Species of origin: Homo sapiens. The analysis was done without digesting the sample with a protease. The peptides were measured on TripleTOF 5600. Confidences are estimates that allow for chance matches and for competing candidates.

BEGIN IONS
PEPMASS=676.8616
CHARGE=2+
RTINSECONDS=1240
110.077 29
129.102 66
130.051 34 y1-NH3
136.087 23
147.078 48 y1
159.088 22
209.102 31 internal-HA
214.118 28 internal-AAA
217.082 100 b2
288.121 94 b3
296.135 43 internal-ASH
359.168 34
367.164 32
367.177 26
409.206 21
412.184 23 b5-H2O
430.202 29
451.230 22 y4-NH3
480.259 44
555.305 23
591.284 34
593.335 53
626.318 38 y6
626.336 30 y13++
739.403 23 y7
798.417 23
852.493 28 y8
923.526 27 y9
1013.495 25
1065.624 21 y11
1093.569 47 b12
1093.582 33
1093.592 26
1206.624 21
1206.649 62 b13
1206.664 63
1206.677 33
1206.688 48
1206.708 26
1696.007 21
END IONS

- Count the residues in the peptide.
  A total of 14 residues.

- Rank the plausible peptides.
  TDAAAALLASHAIQ
Certainty: firm, 99%
Next best: none

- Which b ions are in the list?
  b2, b3, b12 and b13.